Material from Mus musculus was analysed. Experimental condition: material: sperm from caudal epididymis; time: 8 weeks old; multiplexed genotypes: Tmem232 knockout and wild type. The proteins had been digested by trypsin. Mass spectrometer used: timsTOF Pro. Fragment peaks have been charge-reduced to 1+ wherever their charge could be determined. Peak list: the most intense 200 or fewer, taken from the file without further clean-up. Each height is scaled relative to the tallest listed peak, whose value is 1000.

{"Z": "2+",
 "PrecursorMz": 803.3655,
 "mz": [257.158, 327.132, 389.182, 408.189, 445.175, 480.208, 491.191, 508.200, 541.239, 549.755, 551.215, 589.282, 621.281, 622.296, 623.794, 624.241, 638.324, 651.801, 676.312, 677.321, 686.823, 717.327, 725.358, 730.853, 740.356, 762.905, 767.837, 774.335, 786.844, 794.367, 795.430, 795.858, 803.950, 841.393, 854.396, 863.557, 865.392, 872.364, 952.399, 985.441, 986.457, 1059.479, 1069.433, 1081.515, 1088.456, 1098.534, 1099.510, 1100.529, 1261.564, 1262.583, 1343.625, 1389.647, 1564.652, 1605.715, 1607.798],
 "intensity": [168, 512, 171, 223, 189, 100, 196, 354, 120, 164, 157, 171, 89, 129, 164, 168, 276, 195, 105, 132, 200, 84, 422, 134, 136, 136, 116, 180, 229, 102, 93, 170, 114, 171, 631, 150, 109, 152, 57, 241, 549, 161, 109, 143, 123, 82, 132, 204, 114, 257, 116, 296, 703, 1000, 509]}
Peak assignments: y2-H2O (257.158), b3-H2O (327.132), a4 (480.208), b4 (508.200), y9++ (549.755), b5 (621.281), y10-H2O++ (622.296), y5 (638.324), y11-NH3++ (686.823), y6 (725.358), p-H2O++ (794.367), y7 (854.396), y8 (985.441), y9-NH3 (1081.515), y9 (1098.534), y10 (1261.564), y11 (1389.647), p (1605.715)
Proposed sequence: ESQYLMESHPEQK
Est. probability: 0.99
Elemental formula: C68H104N18O25S
Precursor error: +1.5 ppm
Share of listed intensity explained: 42%
Bonds covered: 7 of 12
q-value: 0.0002
Taxon: Mus musculus
Measured neutral mass: 1604.716 Da
Residues the ladder does not order: E1-S2, H9-K13